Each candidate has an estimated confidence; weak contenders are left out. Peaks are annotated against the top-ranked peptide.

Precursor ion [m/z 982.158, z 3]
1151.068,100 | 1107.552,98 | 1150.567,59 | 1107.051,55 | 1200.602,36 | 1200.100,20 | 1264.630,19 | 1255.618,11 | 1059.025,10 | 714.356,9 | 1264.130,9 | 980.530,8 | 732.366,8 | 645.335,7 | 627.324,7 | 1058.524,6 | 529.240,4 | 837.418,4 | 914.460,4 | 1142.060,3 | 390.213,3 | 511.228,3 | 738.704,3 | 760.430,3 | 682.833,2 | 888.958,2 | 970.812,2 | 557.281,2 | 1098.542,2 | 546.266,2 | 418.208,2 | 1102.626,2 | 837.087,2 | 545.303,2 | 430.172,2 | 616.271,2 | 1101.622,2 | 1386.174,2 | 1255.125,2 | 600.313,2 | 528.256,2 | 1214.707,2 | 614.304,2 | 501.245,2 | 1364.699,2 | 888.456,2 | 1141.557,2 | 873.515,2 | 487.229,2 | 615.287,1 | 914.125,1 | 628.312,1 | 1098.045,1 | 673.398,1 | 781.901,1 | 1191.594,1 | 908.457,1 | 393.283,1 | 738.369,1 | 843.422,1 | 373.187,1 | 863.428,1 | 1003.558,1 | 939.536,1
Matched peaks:
1151.068  y19 2+ isotope
1107.552  y18 2+ isotope
1150.567  y19 2+
1107.051  y18 2+
1200.602  y20 2+ isotope
1200.100  y20 2+
1264.630  y21 2+ isotope
1255.618  y21-NH3 2+
1059.025  y17 2+ isotope
714.356  b8-H2O
1264.130  y21 2+
732.366  b8
645.335  b7
627.324  b7-H2O
1058.524  y17 2+
529.240  b6-NH3
914.460  y24 3+ isotope
1142.060  y19-NH3 2+
390.213  a5
682.833  y10 2+
888.958  y14 2+ isotope
557.281  y8 2+
1098.542  y18-NH3 2+
546.266  b6
418.208  b5
1255.125  y21-H2O 2+
528.256  b6-H2O
614.304  y9 2+
888.456  y14 2+
1141.557  y19-H2O 2+
914.125  y24 3+
628.312  b7-NH3
1098.045  y18-H2O 2+
781.901  y12 2+
1191.594  y20-NH3 2+
908.457  b10-H2O
Ranking:
- GFGGVQVSPPNENVVVHNPSRPWWER (confidence 0.90)
Elemental formula: C133H194N40O37
Share of listed intensity explained: 90%
Cleavages seen: 11 of 25
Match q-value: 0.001
Observed mass: 2943.452 Da

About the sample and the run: The sample material stems from Mus musculus. Sample details: genotype: humanized sickle cell disease (Townes); material: urinary exosomes. Protein cleavage by trypsin. Tandem mass spectra were obtained on LTQ Orbitrap by means of CID fragmentation.